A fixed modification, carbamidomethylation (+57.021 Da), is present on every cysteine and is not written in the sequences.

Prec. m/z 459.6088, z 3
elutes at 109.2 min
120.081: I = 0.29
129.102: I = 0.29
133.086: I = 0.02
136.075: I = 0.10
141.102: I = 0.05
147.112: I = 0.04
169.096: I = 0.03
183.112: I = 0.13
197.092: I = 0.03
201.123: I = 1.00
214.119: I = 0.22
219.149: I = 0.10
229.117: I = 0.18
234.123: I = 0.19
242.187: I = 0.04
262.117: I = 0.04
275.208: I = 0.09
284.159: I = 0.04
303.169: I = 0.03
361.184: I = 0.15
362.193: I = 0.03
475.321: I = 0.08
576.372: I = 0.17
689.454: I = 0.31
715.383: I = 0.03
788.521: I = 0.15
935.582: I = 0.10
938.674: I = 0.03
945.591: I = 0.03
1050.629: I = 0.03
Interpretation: DLVNFVLTSLKK
Confidence in the match: 99%
Alternative assignments: nothing close
Chemical formula: C64H109N15O18
Theoretical neutral mass: 1375.8075 Da
Matched intensity: 83%
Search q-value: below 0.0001
Protein: Aminoacyltransferase (IGS65_004440, A0AAX1K6G2)
Precursor neutral mass: 1375.805 Da
Stretches of unproven order: D1-L2, V3-N4, S9-L10
Marked peaks: 120.081: F immonium, 129.102: y(1)-H2O, 147.112: y(1), 201.123: a(2), 214.119: internal VN, 229.117: b(2), 234.123: internal NF-CO, 242.187: internal LK, 262.117: internal NF, 275.208: y(2), 361.184: internal VNF, 475.321: y(4), 576.372: y(5), 689.454: y(6), 788.521: y(7), 935.582: y(8)

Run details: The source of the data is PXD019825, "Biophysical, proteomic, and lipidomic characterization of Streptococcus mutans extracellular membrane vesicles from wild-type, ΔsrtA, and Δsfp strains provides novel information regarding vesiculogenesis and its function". The origin of the sample is Streptococcus mutans serotype C. Conditions of this sample: material: cytoplasmic membrane; medium: Terleckyj defined medium; genotype: srtA deletion. The proteins underwent trypsin digestion. Which instrument? Q Exactive HF.